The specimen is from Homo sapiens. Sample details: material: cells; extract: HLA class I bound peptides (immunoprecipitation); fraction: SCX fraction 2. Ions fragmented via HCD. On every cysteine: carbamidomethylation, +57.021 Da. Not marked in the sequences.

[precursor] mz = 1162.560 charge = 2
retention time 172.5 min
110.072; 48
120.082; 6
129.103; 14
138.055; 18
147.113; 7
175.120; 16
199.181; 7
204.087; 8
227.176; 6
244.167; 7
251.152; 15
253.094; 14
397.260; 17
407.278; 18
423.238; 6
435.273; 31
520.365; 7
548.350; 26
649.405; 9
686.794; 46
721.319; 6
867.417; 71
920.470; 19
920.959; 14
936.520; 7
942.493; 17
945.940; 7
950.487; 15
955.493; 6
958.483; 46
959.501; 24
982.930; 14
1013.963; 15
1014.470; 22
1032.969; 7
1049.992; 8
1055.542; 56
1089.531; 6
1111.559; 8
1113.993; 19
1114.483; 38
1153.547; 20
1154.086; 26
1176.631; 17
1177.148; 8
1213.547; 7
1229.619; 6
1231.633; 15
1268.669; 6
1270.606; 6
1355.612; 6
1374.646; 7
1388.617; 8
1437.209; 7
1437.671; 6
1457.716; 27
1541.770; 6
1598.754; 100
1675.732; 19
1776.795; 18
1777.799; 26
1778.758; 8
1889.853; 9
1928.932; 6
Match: ILAHLTGTEFMQDPDEEHLK (prob. 0.99)
Chemical formula: C102H158N26O34S
Bond coverage: 10 of 19
From protein: PDZ and LIM domain protein 7 (PDLIM7, Q9NR12)
Organism: Homo sapiens
Interpreted peaks: 867.42 = y7+; 110.07 = imm. H; 435.27 = b4+; 1457.72 = b13+; 548.35 = b5+; 1777.80 = y15+ iso1; 1014.47 = y17++ iso1; 1153.55 = p-H2O++; 1675.73 = y14+; 1776.80 = y15+; 407.28 = a4+; 397.26 = y3+; 1013.96 = y17++; 129.10 = y1-H2O+; 649.41 = b6+; 1889.85 = y16+; 1388.62 = y11+; 936.52 = b9+; 147.11 = y1+; 199.18 = a2+; 520.37 = a5+; 1032.97 = b18++; 227.18 = b2+; 721.32 = internal PDEEHL; 1089.53 = b19++; 423.24 = internal AHLT; 120.08 = imm. F